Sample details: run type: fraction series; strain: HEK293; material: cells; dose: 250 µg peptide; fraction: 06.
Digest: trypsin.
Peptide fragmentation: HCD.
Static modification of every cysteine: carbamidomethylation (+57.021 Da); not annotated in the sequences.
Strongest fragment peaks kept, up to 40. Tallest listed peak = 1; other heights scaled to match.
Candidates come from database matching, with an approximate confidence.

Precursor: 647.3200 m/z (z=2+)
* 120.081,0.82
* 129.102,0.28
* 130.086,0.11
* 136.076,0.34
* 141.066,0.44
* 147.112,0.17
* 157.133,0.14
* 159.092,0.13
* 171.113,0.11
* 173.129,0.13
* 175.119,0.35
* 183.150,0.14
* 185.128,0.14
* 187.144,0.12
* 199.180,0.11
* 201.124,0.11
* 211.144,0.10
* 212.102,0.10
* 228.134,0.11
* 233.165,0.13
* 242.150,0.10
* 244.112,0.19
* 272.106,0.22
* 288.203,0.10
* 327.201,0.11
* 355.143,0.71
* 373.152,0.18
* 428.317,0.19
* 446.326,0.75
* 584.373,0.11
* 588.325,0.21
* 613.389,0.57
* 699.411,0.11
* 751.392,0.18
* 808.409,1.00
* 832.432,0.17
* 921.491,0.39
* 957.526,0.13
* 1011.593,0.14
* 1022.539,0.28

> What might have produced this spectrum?
(carb)-PMTLGYWNIR
Confidence in the match: 99%
Other possibilities: nothing close

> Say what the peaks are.
Imm-Y (136.076); b1 (141.066); Imm-W (159.092); internal-LG (171.113); y1 (175.119); internal-NI (228.134); a2 (244.112); b2 (272.106); y2 (288.203); b3-H2O (355.143); b3 (373.152); y4 (588.325); y5 (751.392); y6 (808.409); y7 (921.491); y8 (1022.539)

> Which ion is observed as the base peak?
The peak at m/z 808.409 is the ion y6, which here means the last 6 residues (GYWNIR), charge 1+.

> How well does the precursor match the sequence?
Theoretical m/z = 647.3241, thus error = -6.3 ppm.

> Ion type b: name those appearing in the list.
b1, b2 and b3.